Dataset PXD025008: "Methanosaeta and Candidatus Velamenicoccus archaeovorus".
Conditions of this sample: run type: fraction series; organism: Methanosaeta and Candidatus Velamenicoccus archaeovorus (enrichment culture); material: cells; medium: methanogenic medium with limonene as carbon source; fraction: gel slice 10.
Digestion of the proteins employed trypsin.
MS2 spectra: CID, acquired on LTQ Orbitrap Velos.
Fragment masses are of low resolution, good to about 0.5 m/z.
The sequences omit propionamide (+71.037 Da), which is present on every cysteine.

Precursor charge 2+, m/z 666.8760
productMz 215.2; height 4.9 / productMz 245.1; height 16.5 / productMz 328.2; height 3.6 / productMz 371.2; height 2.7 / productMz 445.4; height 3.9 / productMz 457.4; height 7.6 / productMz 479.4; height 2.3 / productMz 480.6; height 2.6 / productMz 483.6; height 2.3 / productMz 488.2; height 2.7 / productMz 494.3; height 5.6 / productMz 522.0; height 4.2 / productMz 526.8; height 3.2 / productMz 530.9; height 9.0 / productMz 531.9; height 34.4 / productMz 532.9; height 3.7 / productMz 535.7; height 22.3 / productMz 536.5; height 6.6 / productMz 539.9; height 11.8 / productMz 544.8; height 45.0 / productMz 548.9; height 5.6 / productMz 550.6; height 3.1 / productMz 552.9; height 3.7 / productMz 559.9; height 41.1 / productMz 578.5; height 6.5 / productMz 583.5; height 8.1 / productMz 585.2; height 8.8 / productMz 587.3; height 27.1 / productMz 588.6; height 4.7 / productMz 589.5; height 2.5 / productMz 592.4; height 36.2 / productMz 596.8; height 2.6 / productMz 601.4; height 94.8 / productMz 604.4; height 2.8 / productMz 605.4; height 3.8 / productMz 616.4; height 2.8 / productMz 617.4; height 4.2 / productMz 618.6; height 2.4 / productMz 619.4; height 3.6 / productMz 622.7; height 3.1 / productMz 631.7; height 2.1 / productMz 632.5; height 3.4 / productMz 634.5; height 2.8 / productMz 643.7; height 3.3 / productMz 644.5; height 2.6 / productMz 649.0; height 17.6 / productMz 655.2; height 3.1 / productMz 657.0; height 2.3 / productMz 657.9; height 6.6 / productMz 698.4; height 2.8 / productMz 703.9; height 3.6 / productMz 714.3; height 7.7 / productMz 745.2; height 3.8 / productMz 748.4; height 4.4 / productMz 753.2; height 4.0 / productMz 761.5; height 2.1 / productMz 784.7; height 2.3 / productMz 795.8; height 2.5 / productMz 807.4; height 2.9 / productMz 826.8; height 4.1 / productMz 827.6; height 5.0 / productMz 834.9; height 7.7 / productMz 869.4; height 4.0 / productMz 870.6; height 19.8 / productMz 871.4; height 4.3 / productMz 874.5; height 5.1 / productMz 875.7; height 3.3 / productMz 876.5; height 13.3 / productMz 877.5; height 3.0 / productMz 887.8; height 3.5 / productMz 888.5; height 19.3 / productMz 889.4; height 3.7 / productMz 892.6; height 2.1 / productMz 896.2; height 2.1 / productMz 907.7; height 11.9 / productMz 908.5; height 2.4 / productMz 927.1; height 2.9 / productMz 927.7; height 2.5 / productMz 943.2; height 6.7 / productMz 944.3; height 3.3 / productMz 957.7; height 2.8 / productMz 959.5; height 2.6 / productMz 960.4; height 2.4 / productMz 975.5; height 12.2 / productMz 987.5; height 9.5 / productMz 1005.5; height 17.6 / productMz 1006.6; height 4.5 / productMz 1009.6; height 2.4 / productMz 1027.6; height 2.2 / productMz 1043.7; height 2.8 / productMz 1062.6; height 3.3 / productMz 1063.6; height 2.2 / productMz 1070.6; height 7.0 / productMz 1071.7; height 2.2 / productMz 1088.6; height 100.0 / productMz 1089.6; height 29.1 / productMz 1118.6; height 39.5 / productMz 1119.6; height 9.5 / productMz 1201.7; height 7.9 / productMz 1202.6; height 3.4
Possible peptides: {"TIIEKECSILI": "99%"}
Calculated monoisotopic mass: 1331.7370 Da; Explained intensity: 61%; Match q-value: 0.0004; Order taken from the database: T1-I2
Fragment assignments:
b2 215.2
y2 245.1
b3 328.2
y4 445.4
b4 457.4
b9(2+) 544.8
y9(2+) 559.9
b10-18(2+) 592.4
b10(2+) or y5-18 601.4
y5 619.4
b6 714.3
y6 748.4
b7-18 870.6
y7 876.5
y7+i 877.5
b7 888.5
b7+i 889.4
b8 975.5
y8-18 987.5
y8 1005.5
y8+i 1006.6
b9-18 1070.6
b9-18+i 1071.7
b9 1088.6
b9+i 1089.6
y9 1118.6
y9+i 1119.6
b10 1201.7
b10+i 1202.6